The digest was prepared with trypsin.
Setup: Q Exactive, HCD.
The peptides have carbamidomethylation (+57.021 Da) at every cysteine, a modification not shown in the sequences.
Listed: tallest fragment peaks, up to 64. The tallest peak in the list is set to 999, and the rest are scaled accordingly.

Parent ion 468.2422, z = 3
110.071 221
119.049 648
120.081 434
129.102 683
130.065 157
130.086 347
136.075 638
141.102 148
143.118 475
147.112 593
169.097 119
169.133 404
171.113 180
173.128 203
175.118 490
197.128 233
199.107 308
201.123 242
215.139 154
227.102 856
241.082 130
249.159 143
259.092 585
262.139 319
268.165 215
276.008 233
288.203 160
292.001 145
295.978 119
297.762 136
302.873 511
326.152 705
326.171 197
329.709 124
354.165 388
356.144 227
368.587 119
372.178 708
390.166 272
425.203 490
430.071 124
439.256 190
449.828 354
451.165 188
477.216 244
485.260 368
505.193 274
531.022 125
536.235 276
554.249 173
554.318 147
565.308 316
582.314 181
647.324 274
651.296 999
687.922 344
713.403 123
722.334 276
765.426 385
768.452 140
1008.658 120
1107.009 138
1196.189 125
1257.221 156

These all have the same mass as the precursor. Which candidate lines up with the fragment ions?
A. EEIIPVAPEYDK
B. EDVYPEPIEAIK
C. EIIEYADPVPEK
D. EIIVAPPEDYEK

It's A: EEIIPVAPEYDK.

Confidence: confident, 99%
Assigned peaks: 147.11 (y1+) | 262.14 (y2+) | 425.20 (y3+) | 554.25 (y4+) | 651.30 (y5+) | 326.15 (y5++) | 722.33 (y6+) | 259.09 (b2+) | 372.18 (b3+) | 485.26 (b4+) | 582.31 (b5+) | 129.10 (y1-H2O+) | 130.09 (y1-NH3+) | 536.24 (y4-H2O+) | 241.08 (b2-H2O+) | 354.17 (b3-H2O+) | 554.32 (a5+) | 268.17 (int(PVA)) | 390.17 (int(PEY)) | 505.19 (int(PEYD)) | 136.08 (Imm-Y)